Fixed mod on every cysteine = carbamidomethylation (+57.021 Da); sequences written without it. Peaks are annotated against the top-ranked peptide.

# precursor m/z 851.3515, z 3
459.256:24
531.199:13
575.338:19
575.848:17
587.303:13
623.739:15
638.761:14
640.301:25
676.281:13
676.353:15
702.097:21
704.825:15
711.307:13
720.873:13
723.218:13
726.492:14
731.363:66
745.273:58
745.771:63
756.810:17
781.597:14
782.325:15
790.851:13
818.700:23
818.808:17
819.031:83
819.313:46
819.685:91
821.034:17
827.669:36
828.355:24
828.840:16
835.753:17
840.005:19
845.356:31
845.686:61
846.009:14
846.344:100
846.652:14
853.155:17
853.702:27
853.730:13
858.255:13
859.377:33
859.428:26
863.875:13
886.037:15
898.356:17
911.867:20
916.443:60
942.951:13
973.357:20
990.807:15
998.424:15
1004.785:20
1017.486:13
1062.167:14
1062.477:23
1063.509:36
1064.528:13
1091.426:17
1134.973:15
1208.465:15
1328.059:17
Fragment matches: y4 = 459.256; y7 +GSQ = 731.363; y8 +Q = 859.428; y9 +G = 916.443; y10 +F = 1063.509; y12²⁺ +TD = 640.301; y22³⁺ = 827.669; b6 = 723.218; b8 +LH = 973.357; b13²⁺ = 745.273; b14²⁺ +F = 818.808; b19-H3PO4²⁺ = 998.424; parent-H3PO4³⁺ = 818.700; parent-H2O³⁺ = 845.356; parent-NH3³⁺ = 845.686; b13²⁺ isotope = 745.771
Top candidate: APS[Phospho]EEELHGDQTDFGQGSQSPQK
Probability correct: 0.85
Also possible: none close
PTMs: phosphorylation on S3
Calculated mass: 2551.0500 Da
Matched intensity: 36%
Cleavages seen: 9 of 22
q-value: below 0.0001
Organism: Homo sapiens
Observed mass: 2551.033 Da
Order not shown by the fragments: P2-E6, L7-H8, G9-Q11, T12-D13, G17-Q19, S20-K23

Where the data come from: The sample analysed here came from Homo sapiens. Proteins were proteolysed with trypsin. For these measurements the instrument was autoflex.